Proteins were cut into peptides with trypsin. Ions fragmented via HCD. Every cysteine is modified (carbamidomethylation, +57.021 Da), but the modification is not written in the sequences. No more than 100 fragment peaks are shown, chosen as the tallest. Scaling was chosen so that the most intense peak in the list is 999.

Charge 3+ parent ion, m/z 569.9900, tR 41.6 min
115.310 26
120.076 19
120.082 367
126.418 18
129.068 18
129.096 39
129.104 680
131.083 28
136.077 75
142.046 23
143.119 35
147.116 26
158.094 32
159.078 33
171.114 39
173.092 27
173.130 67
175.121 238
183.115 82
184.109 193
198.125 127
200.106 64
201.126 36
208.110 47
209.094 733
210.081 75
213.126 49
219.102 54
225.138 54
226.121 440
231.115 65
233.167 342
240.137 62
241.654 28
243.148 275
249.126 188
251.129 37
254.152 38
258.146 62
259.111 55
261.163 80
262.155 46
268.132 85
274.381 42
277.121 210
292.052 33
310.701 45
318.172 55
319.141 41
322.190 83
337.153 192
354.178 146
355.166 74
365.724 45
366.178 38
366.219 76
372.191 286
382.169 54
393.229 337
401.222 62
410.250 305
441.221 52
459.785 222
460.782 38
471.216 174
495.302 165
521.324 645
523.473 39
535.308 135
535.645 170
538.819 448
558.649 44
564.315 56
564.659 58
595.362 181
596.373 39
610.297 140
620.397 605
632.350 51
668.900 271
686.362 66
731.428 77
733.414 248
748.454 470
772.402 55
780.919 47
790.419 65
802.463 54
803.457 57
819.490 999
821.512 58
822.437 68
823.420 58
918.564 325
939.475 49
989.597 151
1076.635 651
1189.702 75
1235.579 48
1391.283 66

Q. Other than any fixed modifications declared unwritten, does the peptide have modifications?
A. No reportable modification.

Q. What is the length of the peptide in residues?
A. It has 15 residues.

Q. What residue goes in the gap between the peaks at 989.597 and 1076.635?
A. Peak-to-peak difference 87.038; matches serine (S), residue mass 87.032.

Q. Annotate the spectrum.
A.
  120.082 F immonium
  131.083 int SA-CO
  143.119 int AV-CO
  158.094 y1-NH3+
  159.078 int SA
  171.114 int AV
  173.130 int IS-CO
  175.121 y1+
  183.115 int IS-H2O
  200.106 int AQ
  201.126 int IS
  225.138 b2-H2O+
  226.121 b2-NH3+
  240.137 int KE-H2O
  243.148 b2+
  249.126 int EF-CO
  251.129 b4-H2O++
  258.146 int KE
  259.111 int EF-H2O
  261.163 y4++
  277.121 int EF
  310.701 y5++
  322.190 y2+
  354.178 b3-H2O+
  355.166 b3-NH3+
  366.219 y6-NH3++
  372.191 b3+
  393.229 y3+
  410.250 y7++
  459.785 y8++
  495.302 y9++
  521.324 y4+
  538.819 y10++
  564.315 precursor-NH3+++
  595.362 y11++
  620.397 y5+
  632.350 b5+
  668.900 y12++
  731.428 y6-NH3+
  733.414 y13++
  748.454 y6+
  772.402 b7-H2O+
  790.419 b7+
  802.463 y7-NH3+
  819.490 y7+
  918.564 y8+
  989.597 y9+
  1076.635 y10+
  1189.702 y11+

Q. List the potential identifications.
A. NKEFISAVAQVKAFR
P(correct): 0.90

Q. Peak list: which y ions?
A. y1, y2, y3, y4, y5, y6, y7, y8, y9, y10, y11, y12 and y13.